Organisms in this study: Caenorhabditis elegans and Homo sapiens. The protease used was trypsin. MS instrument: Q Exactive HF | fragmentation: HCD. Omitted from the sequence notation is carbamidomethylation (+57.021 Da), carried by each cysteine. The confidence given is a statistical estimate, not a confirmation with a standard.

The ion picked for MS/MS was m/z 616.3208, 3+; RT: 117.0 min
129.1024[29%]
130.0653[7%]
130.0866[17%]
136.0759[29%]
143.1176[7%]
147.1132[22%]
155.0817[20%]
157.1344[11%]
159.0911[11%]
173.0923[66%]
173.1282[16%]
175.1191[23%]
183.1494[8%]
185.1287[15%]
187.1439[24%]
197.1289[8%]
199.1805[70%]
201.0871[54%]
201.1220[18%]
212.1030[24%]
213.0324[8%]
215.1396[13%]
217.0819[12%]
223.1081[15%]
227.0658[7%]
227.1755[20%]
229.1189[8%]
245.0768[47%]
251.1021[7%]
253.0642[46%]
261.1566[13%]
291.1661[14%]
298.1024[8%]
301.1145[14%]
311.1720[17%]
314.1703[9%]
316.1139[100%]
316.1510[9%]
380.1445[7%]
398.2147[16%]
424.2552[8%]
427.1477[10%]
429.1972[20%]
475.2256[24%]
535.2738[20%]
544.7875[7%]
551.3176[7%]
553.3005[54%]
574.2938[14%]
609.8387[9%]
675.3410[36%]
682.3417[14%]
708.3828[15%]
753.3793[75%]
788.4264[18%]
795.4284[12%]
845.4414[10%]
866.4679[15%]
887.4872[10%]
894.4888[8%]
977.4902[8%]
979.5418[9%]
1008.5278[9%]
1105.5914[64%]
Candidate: AEDEALIPNVLFHHNK
Confidence in the match: very high
Runners-up: nothing close
PTMs: none | Monoisotopic mass: 1845.9373 Da | Precursor error: +1.7 ppm | Share of listed intensity explained: 45% | Protein: VWFA domain-containing protein (vwa-8, Q19346) | Protein positions: 686-701 | Organism: Caenorhabditis elegans | Stretches of unproven order: A1-E2, E4-L6
Ions assigned: y1 at 147.1132; y2 at 261.1566; y3 at 398.2147; y4 at 535.2738; y5 at 682.3417; y6 at 795.4284; y7 at 894.4888; y8 at 1008.5278; y9 at 1105.5914; y9 2+ at 553.3005; y10 2+ at 609.8387; b2 at 201.0871; b3 at 316.1139; y1-H2O at 129.1024; y1-NH3 at 130.0866; y9-NH3 2+ at 544.7875; b3-H2O at 298.1024; b4-H2O at 427.1477; a2 at 173.0923; PNV internal at 311.1720; EAL internal at 314.1703; IPNV internal at 424.2552; DEAL internal at 429.1972; PNVLFH internal at 708.3828